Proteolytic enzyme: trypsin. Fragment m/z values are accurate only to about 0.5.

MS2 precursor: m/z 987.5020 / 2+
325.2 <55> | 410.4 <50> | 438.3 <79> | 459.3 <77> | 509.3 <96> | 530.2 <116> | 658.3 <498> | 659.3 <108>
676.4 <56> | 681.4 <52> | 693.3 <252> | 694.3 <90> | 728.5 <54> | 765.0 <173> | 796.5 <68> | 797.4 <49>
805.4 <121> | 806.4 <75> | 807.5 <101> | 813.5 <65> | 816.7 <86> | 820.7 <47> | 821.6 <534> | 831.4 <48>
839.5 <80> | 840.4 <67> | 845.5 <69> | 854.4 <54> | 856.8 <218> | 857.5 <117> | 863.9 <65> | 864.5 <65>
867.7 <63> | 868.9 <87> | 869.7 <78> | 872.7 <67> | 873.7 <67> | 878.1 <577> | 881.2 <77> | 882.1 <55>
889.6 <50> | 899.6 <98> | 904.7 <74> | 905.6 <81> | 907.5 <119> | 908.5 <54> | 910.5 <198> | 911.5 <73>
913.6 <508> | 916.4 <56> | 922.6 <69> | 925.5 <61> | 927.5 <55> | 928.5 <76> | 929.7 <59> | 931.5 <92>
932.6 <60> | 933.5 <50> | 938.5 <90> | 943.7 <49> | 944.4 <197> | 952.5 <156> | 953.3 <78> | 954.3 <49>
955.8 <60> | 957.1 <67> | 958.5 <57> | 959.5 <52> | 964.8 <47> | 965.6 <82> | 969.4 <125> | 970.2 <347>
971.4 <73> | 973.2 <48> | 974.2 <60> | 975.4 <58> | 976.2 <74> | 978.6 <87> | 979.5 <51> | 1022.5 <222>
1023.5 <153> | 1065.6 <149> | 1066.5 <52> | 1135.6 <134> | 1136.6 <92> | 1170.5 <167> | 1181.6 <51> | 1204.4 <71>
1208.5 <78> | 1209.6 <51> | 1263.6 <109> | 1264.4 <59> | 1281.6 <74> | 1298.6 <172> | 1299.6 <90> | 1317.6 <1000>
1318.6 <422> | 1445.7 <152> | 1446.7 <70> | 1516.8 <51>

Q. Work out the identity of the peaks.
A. b4-H2O (325.2); y4 (459.3); y5 (530.2); b7-H2O (658.3); b7-H2O 13C (659.3); y6 (693.3); y6 13C (694.3); y7 (806.4); y14-H2O²⁺ (807.5); b8 (839.5); y8 (907.5); y8 13C (908.5); b9 (952.5); b9 13C (953.3); precursor-H2O²⁺ (978.6); y9 (1022.5); y9 13C (1023.5); y10 (1135.6); y10 13C (1136.6); b12-H2O (1263.6); b12-H2O 13C (1264.4); y11 (1298.6); y11 13C (1299.6); y12 (1445.7); y12 13C (1446.7); y13 (1516.8)

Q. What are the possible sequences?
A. VGVSDAFYIDTIYAGVQR (0.99)

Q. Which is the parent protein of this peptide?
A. Plexin domain-containing protein 2 (A0A8W8ME68), residues 246 to 263.